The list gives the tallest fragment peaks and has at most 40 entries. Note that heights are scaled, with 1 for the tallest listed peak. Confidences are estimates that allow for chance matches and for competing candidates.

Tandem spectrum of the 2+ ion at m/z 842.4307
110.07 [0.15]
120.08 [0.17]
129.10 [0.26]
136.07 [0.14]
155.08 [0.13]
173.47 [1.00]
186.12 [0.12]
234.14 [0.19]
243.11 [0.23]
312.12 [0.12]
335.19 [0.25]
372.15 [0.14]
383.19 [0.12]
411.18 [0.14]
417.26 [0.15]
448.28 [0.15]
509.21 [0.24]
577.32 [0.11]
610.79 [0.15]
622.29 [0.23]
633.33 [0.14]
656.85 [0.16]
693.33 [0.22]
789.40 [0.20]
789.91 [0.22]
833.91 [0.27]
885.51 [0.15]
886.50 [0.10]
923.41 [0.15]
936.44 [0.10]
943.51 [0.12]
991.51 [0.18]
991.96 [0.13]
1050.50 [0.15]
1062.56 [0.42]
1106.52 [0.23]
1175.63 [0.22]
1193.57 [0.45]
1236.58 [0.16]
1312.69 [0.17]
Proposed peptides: {"NQEHLATELAELTSK": "99%"}
Molecular formula: C71H118N20O27
Theoretical neutral mass: 1682.8475 Da
Mass error: -0.4 ppm
Cleavages seen: 10 of 14
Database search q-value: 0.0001
Neutral mass: 1682.847 Da
Order not fixed by the main ion series: N1-Q2, T7-E8, L9-A10, S14-K15
Interpreted peaks: 110.07 [imm. H], 129.10 [y1-H2O+], 234.14 [y2+], 243.11 [b2+], 335.19 [y3+], 372.15 [b3+], 448.28 [y4+], 509.21 [b4+], 577.32 [y5+], 622.29 [b5+], 656.85 [y12++], 693.33 [b6+], 833.91 [parent-NH3++], 923.41 [b8+], 1062.56 [y10+], 1236.58 [b11+]

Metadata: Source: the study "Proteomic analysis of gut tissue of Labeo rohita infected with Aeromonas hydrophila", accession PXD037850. The sample comes from Labeo rohita. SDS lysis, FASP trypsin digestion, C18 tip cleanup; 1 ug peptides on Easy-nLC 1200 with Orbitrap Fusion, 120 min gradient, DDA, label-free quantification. Proteins were cut into peptides with trypsin. Fragmentation: HCD; instrument: Orbitrap Fusion.